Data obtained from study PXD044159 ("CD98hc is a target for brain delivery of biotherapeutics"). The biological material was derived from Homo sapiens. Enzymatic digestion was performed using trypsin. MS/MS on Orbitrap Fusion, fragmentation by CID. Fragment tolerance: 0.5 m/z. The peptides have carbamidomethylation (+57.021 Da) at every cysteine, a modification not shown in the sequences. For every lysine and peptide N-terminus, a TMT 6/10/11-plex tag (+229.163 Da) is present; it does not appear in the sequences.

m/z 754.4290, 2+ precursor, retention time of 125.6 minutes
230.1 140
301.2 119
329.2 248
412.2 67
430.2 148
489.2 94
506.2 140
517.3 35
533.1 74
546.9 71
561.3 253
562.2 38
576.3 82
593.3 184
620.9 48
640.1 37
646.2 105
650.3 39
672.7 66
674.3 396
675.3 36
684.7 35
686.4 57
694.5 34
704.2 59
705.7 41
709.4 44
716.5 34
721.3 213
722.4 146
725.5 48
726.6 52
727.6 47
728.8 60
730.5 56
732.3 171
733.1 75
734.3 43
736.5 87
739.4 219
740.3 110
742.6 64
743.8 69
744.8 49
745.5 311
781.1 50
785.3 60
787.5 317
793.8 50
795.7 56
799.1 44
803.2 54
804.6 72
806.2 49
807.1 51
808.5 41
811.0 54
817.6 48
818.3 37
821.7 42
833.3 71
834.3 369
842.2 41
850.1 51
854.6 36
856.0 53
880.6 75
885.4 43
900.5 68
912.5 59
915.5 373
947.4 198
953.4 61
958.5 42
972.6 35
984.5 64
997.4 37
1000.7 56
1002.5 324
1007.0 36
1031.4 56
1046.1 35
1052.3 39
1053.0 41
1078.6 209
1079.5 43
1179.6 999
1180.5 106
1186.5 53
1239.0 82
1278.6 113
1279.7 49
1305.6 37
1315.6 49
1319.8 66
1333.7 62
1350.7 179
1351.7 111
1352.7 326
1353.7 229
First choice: VTMILQSPSFR
Estimated probability: 0.99
Molecular formula: C65[13C]4H115N16[15N]O18S
Calculated mass: 1506.8431 Da
Precursor error: +0.2 ppm
Intensity explained: 52%
Source protein: Beta-adducin (ADD2, P35612)
Protein positions: 54-64
Residues the ladder does not order: P8-S9
Labelled peaks: a1 (301.2); b1 (329.2); b2-H2O (412.2); b2 (430.2); y4-NH3 (489.2); y4 (506.2); b3 (561.3); b3 isotope (562.2); y5-NH3 (576.3); y5 (593.3); b4 (674.3); b4 isotope (675.3); y6 (721.3); p-H2O++ (745.5); b5 (787.5); y7 (834.3); b6 (915.5); y8 (947.4); b7-H2O (984.5); b7 (1002.5); y9 (1078.6); y9 isotope (1079.5); y10 (1179.6); y10 isotope (1180.5); b9 (1186.5); b10-H2O (1315.6); b10 (1333.7)